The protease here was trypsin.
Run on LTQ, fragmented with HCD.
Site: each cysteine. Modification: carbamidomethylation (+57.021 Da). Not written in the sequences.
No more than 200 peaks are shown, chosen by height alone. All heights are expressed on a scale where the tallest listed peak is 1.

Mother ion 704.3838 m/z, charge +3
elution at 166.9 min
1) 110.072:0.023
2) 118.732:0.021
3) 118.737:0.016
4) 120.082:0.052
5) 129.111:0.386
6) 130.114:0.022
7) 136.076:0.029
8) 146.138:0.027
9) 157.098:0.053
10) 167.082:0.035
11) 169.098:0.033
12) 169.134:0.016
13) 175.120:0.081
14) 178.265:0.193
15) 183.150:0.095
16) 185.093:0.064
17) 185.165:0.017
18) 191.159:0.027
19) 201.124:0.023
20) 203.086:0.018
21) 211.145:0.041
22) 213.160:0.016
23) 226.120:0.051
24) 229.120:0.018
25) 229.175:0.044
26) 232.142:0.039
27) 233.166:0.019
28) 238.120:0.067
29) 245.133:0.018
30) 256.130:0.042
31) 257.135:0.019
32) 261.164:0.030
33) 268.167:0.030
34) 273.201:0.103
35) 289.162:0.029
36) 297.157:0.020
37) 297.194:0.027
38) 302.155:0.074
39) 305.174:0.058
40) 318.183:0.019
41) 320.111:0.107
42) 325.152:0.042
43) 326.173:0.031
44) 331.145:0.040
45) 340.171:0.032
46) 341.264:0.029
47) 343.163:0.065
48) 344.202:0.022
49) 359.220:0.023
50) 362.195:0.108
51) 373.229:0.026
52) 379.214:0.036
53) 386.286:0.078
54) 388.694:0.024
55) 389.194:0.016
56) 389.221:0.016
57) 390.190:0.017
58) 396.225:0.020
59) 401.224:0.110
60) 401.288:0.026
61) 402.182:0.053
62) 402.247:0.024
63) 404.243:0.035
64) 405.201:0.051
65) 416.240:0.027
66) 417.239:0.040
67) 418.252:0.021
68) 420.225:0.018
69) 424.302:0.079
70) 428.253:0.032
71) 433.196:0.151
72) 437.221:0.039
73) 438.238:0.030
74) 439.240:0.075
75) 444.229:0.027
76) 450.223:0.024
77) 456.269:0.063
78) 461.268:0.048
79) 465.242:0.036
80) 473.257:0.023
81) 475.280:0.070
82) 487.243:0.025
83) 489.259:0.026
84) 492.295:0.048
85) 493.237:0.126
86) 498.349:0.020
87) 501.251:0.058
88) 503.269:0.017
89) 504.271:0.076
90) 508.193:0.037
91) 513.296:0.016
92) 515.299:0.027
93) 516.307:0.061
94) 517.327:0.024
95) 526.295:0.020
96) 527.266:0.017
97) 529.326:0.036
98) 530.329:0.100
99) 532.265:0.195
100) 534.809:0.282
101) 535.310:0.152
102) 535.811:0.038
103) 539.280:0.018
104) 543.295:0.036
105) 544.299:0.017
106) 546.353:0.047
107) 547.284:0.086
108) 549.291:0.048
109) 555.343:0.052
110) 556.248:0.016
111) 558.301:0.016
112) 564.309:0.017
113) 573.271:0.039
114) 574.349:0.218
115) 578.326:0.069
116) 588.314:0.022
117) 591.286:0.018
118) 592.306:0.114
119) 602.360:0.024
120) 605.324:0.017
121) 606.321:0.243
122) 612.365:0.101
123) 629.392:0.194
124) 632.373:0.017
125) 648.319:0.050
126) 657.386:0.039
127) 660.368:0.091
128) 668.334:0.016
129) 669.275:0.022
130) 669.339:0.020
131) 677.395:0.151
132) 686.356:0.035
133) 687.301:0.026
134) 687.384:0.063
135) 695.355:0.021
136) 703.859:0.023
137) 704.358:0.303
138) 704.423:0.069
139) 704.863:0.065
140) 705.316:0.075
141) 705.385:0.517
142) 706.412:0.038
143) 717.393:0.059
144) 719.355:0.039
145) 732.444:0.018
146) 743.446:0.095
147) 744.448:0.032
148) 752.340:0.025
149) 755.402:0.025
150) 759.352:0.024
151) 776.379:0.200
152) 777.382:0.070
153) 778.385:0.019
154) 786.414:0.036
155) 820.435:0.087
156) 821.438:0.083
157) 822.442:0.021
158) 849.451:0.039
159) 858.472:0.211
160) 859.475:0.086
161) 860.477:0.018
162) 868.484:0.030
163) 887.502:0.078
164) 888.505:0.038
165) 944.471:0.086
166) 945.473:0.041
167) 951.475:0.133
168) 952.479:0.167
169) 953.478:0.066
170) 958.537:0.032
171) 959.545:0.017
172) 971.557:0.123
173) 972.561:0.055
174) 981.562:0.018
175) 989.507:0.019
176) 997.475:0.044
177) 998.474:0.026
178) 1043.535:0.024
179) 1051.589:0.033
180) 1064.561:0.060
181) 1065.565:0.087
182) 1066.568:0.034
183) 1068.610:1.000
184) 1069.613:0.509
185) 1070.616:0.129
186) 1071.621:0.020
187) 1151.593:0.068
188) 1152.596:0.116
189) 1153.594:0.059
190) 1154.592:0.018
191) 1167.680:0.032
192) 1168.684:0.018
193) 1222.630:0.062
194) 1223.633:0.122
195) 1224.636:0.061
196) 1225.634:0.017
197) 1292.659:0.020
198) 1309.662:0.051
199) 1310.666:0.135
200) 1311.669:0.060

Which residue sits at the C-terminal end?
R, arginine.

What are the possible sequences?
MAQAVFAGPAVPLDNVEIIR
How sure: 99%

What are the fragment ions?
imm(F) at 120.082, y1+ at 175.120, b2+ at 203.086, internal AGP at 226.120, internal PAV at 268.167, internal AGPA at 297.157, internal AVF at 318.183, internal PLD at 326.173, b3+ at 331.145, internal LDN at 343.163, internal AVFA at 389.221, y3+ at 401.288, b4+ at 402.182, a5+ at 473.257, b5+ at 501.251, y9-NH3++ at 526.295, y4+ at 530.329, y9++ at 534.809, y9++ iso1 at 535.310, y9++ iso2 at 535.811, b6+ at 648.319, b7+ at 719.355, y6+ at 743.446, y6+ iso1 at 744.448, b8-NH3+ at 759.352, b8+ at 776.379, b8+ iso1 at 777.382, b8+ iso2 at 778.385, y7+ at 858.472, y7+ iso1 at 859.475, y7+ iso2 at 860.477, b10+ at 944.471, b10+ iso1 at 945.473, y8+ at 971.557, y8+ iso1 at 972.561, b11+ at 1043.535, y9-NH3+ at 1051.589, y9+ at 1068.610, y9+ iso1 at 1069.613, y9+ iso2 at 1070.616, y9+ iso3 at 1071.621, y10+ at 1167.680, y10+ iso1 at 1168.684

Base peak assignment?
That peak, m/z 1068.610, is y9+: the last 9 residues (PLDNVEIIR), charge 1+.